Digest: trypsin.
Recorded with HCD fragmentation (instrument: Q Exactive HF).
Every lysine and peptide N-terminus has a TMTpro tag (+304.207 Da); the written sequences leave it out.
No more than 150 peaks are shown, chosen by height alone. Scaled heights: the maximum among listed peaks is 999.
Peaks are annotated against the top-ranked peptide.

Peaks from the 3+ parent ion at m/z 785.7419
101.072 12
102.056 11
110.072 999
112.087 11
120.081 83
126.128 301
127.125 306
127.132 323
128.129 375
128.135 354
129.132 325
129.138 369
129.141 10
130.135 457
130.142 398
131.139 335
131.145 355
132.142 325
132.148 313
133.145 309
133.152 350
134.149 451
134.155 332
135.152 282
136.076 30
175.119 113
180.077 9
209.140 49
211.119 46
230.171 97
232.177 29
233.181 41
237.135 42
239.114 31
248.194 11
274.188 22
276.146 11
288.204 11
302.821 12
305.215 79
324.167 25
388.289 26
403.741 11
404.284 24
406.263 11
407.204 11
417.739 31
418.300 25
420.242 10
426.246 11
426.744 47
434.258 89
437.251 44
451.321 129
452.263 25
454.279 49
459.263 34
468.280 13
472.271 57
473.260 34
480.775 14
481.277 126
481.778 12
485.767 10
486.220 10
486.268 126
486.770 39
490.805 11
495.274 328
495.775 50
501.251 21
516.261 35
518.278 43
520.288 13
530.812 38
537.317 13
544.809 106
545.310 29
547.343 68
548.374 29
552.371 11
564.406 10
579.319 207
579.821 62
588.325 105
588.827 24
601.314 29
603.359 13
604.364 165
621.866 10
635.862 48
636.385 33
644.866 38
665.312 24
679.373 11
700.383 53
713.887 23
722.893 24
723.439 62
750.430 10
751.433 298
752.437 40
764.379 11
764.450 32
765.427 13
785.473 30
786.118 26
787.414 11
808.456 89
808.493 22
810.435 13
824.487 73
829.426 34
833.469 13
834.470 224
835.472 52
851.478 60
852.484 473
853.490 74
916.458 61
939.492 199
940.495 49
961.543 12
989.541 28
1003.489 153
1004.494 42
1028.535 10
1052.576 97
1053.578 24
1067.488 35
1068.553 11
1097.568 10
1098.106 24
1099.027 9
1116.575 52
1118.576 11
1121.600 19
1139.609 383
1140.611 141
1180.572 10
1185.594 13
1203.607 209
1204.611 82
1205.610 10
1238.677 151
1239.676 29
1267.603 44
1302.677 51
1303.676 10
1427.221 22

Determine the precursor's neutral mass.
In daltons, 2354.204, from (m/z − 1.00728) × 3.

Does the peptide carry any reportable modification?
Yes, oxidation on M14 and oxidation on M16.

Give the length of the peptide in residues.
A total of 18 residues.

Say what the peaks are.
102.056,Imm-E
110.072,Imm-H
112.087,Imm-R-17
120.081,Imm-F
126.128,tag reporter
127.125,tag reporter
127.132,tag reporter
128.129,tag reporter
128.135,tag reporter
129.132,tag reporter
129.138,tag reporter
129.141,tag reporter
130.135,tag reporter
130.142,tag reporter
131.139,tag reporter
131.145,tag reporter
132.142,tag reporter
132.148,tag reporter
133.145,tag reporter
133.152,tag reporter
134.149,tag reporter
134.155,tag reporter
135.152,tag reporter
175.119,y1
209.140,internal-HV-28
211.119,internal-TH-28
237.135,internal-HV
239.114,internal-TH
274.188,y2
305.215,tag ion
324.167,internal-HVS
406.263,a1
434.258,b1
437.251,internal-HVSL
454.279,y4-64
486.268,b6-18^2
486.770,b6-18^2 iso1
495.274,b6^2
495.775,b6^2 iso1
501.251,y4-17
518.278,y4
544.809,b7^2
545.310,b7^2 iso1
547.343,b2
579.319,b8-18^2
579.821,b8-18^2 iso1
588.325,b8^2
588.827,b8^2 iso1
601.314,y5-64
604.364,b3
635.862,b9-18^2
644.866,b9^2
665.312,y5
679.373,b10-18^2
700.383,y6-64
722.893,b11-18^2
723.439,a4
751.433,b4
752.437,b4 iso1
764.379,y6
787.414,b12-18^2
824.487,a5
829.426,y7-64
834.470,b5-18
835.472,b5-18 iso1
852.484,b5
853.490,b5 iso1
916.458,y8-64
961.543,a6
989.541,b6
1003.489,y9-64
1004.494,y9-64 iso1
1067.488,y9
1116.575,y10-64
1180.572,y10
1203.607,y11-64
1204.611,y11-64 iso1
1205.610,y11-64 iso2
1267.603,y11
1302.677,y12-64
1303.676,y12-64 iso1

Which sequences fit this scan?
#1 ELGFTHVSLSSEVM[Oxidation]PM[Oxidation]VR (confidence 99%)